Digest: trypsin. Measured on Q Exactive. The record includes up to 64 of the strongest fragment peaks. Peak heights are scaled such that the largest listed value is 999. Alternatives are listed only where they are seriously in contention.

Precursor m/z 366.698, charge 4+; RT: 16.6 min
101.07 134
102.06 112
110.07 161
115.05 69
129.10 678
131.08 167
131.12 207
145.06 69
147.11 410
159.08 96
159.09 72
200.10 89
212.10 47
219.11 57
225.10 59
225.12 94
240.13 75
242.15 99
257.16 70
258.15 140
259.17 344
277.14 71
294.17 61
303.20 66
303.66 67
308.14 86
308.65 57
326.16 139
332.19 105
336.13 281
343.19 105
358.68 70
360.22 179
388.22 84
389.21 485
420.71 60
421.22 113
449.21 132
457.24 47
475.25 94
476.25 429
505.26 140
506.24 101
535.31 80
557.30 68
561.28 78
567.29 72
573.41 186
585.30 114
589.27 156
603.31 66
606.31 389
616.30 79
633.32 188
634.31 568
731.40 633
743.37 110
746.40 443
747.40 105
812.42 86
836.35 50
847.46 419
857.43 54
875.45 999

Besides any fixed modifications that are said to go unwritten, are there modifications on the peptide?
No, none to report.

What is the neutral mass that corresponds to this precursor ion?
1462.763 Da, calculated as (m/z − 1.00728) × 4.

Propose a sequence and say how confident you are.
LQHRPNELSGGQK (0.99)

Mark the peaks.
- b7, 875.45
- y1-H2O, 129.10
- y4, 389.21
- b6, 746.40
- y5, 476.25
- a7, 847.46
- y1, 147.11
- H immonium, 110.07
- int HRPN, 505.26
- y2-NH3, 258.15
- Q immonium, 101.07
- E immonium, 102.06
- y3, 332.19
- b2, 242.15
- b2-NH3, 225.12
- b4, 535.31
- y2-H2O, 257.16
- y11-NH3^2+, 603.31

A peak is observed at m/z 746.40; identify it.
Peak m/z 746.40 -> b6: the first 6 residues (LQHRPN), charge 1+.

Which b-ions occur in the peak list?
b2, b4, b6 and b7.